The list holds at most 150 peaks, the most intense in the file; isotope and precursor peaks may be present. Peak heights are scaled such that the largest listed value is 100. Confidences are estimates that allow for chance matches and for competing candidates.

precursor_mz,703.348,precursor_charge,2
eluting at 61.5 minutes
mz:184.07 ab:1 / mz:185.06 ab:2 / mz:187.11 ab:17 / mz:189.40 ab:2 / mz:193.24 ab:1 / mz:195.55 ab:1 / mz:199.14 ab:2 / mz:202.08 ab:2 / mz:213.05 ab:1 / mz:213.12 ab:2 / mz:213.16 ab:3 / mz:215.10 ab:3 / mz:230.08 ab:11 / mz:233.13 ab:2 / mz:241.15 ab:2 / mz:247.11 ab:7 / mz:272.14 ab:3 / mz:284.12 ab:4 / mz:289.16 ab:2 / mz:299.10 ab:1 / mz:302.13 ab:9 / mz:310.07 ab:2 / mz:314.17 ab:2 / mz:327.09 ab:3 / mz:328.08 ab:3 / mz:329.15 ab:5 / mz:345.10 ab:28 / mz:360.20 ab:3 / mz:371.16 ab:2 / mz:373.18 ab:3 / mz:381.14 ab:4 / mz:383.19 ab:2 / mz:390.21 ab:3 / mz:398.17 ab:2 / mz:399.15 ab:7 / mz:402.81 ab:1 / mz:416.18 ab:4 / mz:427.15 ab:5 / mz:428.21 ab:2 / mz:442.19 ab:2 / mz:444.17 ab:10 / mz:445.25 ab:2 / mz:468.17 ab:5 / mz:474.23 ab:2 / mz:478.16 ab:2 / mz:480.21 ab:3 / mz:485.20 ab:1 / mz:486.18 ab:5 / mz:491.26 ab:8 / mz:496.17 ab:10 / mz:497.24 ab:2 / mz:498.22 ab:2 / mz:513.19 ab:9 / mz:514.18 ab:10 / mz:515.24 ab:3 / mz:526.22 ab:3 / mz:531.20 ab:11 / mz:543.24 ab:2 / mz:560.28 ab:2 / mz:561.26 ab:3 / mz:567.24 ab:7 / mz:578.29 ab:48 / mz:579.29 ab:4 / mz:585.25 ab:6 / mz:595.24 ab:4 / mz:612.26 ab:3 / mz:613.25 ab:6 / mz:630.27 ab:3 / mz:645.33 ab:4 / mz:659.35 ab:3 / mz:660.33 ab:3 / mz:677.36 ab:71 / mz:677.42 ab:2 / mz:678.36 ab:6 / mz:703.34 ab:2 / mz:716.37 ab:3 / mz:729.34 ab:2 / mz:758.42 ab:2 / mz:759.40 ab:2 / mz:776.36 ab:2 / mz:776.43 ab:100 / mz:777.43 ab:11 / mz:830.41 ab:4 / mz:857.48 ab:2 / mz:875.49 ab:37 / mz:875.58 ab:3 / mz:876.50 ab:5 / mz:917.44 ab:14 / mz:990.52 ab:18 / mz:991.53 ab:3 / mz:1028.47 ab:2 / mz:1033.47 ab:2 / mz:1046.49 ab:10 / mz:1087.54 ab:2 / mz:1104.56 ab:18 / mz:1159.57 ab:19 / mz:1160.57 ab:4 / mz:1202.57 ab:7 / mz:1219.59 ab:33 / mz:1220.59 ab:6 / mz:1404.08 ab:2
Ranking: {"SVDNDVVVSTTNR": "99%"}
Modifications: none; Elemental formula: C56H96N18O24; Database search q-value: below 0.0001; Protein match: 3-isopropylmalate dehydratase, large subunit, putative (CT0614, Q8KER8); Position in protein: 382-394; Protein's organism: Chlorobaculum tepidum; Order taken from the database: S1-V2, N12-R13
Marked peaks: b2 at 187.11, int VV at 199.14, int DN-CO at 202.08, int VD at 215.10, int DN at 230.08, y2-NH3 at 272.14, b3-H2O at 284.12, y2 at 289.16, b3 at 302.13, int DVV at 314.17, int VDN at 329.15, int DND at 345.10, y3-NH3 at 373.18, y3 at 390.21, b4-H2O at 398.17, b4-NH3 at 399.15, b4 at 416.18, int NDVV at 428.21, int VDND at 444.17, y4-NH3 at 474.23, y4 at 491.26, b5-H2O at 513.19, b5-NH3 at 514.18, b5 at 531.20, y5-H2O at 560.28, y5-NH3 at 561.26, y5 at 578.29, y5 iso1 at 579.29, b6-H2O at 612.26, b6-NH3 at 613.25, b6 at 630.27, y6-H2O at 659.35, y6-NH3 at 660.33, y6 at 677.36, y6 iso1 at 678.36, b7 at 729.34, y7-H2O at 758.42, y7-NH3 at 759.40, y7 at 776.43, y7 iso1 at 777.43, y8-H2O at 857.48, y8 at 875.49, y8 iso1 at 876.50, y9 at 990.52, y9 iso1 at 991.53, y10-NH3 at 1087.54, y10 at 1104.56, y11-NH3 at 1202.57, y11 at 1219.59, y11 iso1 at 1220.59
Apparently also in the isolation window: VM[Oxidation]LESNAAEQAAR, 2+, precursor 703.34. Ions: b2 at 247.11, b3 at 360.20, y4 at 445.25, y6 at 645.33, y7 at 716.37, y8 at 830.41, y9 at 917.44, y10 at 1046.49, y11 at 1159.57

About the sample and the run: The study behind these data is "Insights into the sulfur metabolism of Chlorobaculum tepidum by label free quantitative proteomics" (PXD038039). The analysed material came from Chlorobaculum tepidum TLS. Recorded for this sample: material: whole cell lysate; time: 40 hours post incubation. The proteins were cleaved with trypsin. Fragmentation by HCD.